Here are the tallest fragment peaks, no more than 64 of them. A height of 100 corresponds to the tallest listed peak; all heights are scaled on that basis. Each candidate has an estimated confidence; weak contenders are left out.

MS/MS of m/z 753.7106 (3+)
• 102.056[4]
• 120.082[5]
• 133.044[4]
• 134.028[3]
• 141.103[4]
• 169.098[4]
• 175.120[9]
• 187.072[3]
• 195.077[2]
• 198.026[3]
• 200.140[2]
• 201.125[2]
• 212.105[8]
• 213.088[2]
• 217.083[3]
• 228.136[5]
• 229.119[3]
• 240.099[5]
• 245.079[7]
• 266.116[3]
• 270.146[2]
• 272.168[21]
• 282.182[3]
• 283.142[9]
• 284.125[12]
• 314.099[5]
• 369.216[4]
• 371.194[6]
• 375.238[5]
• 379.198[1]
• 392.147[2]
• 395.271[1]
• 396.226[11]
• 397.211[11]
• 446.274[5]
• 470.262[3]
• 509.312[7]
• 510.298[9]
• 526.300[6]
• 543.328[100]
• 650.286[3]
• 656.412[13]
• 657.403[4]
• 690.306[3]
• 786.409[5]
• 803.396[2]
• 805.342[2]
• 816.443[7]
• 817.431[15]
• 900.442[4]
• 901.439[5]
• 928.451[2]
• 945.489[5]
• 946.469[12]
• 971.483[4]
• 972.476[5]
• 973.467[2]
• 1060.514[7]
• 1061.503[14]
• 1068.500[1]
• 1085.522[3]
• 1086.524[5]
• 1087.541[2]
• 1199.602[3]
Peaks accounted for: y1 +R 175.12, y3 +TV 375.24, y4 +A 446.27, y5 +P 543.33, y5^2+ 272.17, y6 +I 656.41, y7 +C[Carbamidomethyl] 816.44, y8 +E 945.49, y9 +D 1060.51, b2 +N[Deamidated]P 213.09, b3 +A 284.13, b4 +I 397.21, b5 +I 510.30, b7 +FE 786.41, b8 +D 901.44, b9 +A 972.48, b10 +N 1086.52, b11 +L 1199.60, y5-NH3 526.30, y8-NH3 928.45, b2-H2O 195.08, b3-H2O 266.12, b4-H2O 379.20, b10-H2O 1068.50, a4 369.22, PA-CO internal 141.10, PA internal 169.10, DA internal 187.07, NL-CO internal 200.14, TV internal 201.13, ED-CO internal 217.08, NL internal 228.14, LD internal 229.12, ED internal 245.08, PAT internal 270.15, PAI internal 282.18, FED internal 392.15, PAII internal 395.27, imm. E 102.06, imm. F 120.08, imm. C(cam) 133.04
Proposed peptides: {"N[Deamidated]PAIIFEDANLDEC[Carbamidomethyl]IPATVR": 0.95}
Formula: C98H155N25O34S
Calculated monoisotopic mass: 2258.0889 Da
Precursor error: +9.3 ppm
Bonds covered: 16 of 19
Taxon: Homo sapiens

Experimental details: Material from Homo sapiens was analysed. The sample: method: Q Exactive, LC-MS/MS. Proteins were cut into peptides with trypsin. For these spectra the fragmentation method was HCD.